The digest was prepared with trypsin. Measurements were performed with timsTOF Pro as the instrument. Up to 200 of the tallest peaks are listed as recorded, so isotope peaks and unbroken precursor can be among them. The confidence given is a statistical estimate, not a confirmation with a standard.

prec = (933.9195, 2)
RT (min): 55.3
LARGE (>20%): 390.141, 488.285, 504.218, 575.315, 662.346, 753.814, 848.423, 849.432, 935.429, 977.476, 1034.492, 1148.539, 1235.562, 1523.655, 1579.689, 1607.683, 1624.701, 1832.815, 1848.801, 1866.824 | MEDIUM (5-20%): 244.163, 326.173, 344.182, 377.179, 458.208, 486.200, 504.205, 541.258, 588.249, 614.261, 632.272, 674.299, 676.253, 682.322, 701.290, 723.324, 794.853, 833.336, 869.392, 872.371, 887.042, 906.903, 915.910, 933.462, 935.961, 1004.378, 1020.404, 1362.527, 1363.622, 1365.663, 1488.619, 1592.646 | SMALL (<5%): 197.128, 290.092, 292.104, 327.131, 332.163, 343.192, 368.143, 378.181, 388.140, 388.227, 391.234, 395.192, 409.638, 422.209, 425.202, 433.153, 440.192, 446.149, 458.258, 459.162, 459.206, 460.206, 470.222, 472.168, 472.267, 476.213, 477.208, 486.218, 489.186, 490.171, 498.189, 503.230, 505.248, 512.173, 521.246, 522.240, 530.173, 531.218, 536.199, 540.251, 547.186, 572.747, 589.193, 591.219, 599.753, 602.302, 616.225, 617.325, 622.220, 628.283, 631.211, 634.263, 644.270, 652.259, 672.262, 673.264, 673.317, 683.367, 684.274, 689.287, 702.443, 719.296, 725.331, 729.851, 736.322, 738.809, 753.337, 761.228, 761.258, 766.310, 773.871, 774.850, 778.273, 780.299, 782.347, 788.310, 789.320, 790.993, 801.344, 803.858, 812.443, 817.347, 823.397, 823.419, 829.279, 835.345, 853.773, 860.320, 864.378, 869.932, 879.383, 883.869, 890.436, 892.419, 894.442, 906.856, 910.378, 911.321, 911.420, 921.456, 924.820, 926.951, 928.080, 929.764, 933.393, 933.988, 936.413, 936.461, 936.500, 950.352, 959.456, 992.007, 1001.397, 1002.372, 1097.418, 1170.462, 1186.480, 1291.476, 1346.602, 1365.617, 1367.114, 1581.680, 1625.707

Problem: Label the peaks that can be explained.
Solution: 1866.824 is prec | 1624.701 is y14 | 1235.562 is y11 | 662.346 is y6 | 1523.655 is y13 | 575.315 is y5 | 1607.683 is y14-NH3 | 1148.539 is y10 | 1034.492 is y9 | 753.814 is y13-NH3^2 | 488.285 is y4 | 390.141 is int. TC(+57.02)Q | 977.476 is y8 | 849.432 is y7+i | 848.423 is y7 | 504.218 is b4 | 632.272 is b5 | 701.290 is b6-H2O | 872.371 is b8-H2O | 682.322 is y12^2 | 1362.527 is b12-NH3 | 833.336 is b7 | 326.173 is b3-H2O | 869.392 is y15^2 | 614.261 is b5-H2O | 244.163 is y2 | 344.182 is b3 | 1363.622 is y12 | 486.200 is b4-H2O | 719.296 is b6 | 1346.602 is y12-NH3 | 1002.372 is b9-NH3 | 753.337 is y13-H2O^2 | 503.230 is int. ITC(+57.02)Q | 673.317 is y12-H2O^2 | 803.858 is y14-H2O^2 | 391.234 is y3 | 490.171 is int. C(+57.02)QSN | 476.213 is a4 | 1625.707 is y14+i | 1001.397 is b9-H2O | 959.456 is y8-H2O

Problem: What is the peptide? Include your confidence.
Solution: EITC(+57.02)QSNGEWSSPFPK (firm, 99%)

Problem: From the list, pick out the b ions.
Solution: b3, b4, b5, b6 and b7.